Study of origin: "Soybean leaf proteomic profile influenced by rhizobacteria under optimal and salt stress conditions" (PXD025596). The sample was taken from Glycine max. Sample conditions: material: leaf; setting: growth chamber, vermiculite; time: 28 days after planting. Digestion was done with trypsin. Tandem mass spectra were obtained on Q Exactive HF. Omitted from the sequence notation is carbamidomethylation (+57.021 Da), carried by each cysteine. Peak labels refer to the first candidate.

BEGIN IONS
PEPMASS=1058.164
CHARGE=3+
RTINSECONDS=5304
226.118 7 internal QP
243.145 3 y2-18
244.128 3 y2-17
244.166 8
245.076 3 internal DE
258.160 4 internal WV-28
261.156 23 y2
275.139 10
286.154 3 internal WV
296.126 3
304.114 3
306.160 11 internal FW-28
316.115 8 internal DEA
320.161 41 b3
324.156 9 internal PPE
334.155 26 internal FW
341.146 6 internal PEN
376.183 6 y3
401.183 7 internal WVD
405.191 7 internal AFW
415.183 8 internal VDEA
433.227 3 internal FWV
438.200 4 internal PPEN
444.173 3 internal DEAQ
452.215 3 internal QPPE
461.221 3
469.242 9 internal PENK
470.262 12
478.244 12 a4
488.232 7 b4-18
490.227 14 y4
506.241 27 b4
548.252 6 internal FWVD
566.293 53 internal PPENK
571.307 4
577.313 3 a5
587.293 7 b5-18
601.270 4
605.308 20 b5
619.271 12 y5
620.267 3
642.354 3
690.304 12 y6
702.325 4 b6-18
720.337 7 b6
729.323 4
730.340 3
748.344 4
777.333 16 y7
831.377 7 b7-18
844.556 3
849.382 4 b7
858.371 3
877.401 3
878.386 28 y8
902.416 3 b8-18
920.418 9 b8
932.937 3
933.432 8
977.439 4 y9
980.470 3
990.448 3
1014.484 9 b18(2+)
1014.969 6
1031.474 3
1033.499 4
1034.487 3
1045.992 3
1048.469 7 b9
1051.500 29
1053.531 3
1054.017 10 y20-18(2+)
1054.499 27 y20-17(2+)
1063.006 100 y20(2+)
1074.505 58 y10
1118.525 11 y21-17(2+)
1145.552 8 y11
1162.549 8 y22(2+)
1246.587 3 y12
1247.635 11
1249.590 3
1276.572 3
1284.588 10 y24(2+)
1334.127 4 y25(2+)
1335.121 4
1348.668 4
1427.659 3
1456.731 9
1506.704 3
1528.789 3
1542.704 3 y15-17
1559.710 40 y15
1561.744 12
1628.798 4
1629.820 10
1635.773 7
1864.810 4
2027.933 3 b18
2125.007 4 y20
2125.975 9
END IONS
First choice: TAFWVDEAQPPENKPSETAPVTSAENDNK
Confidence in the match: almost certain, 99%
PTMs: none; Intensity explained: 77%; Bonds covered: 19 of 28; Protein match: HMA domain-containing protein (LOC100305622, C6SVX9); Position in protein: 65-93; Organism: Glycine max
Probably mixed in: SSELATADSTVQNAVATPEPK [z=2] - 244.166: y2; 304.114: b3; 470.262: y4; 571.307: y5; 1456.731: y14